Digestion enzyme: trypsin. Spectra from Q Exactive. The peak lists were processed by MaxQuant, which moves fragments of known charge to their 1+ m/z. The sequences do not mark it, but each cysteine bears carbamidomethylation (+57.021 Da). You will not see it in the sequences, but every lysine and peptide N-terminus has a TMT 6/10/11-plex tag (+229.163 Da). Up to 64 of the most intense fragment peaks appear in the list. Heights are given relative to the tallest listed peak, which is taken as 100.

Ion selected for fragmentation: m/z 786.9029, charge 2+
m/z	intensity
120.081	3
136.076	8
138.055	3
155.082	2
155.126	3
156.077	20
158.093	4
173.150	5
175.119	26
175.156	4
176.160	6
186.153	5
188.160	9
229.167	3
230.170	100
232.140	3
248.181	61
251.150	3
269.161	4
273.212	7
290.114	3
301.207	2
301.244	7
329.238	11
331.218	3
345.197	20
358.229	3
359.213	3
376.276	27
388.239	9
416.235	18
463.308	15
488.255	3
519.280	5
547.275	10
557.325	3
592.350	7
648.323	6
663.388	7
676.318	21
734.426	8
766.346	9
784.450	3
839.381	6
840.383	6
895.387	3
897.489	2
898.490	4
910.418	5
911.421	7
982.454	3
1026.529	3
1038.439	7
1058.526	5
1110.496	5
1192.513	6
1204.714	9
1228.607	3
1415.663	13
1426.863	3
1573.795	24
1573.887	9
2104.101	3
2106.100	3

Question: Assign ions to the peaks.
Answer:
y1	376.28
y2	463.31
y3	592.35
y4	663.39
y5	734.43
y6	897.49
y7	1026.53
y9	1228.61
b1	345.20
b2	416.24
b3	547.28
b4	676.32
b5	839.38
b6	910.42
b8	1110.50
a2	388.24
a3	519.28
a4	648.32
immonium Y	136.08
whole tag	230.17
b5 isotope	840.38

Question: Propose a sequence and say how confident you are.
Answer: DAMEYAAESK
Chance of being right: 99%
Close rivals: none found

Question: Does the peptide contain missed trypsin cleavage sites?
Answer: No missed sites.

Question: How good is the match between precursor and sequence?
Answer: Taking 786.9026 as the calculated m/z, the error equals +0.3 ppm.

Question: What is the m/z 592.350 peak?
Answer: m/z 592.350, ion y3, the last 3 residues (ESK), charge 1+.

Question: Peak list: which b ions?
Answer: b1, b2, b3, b4, b5, b6 and b8.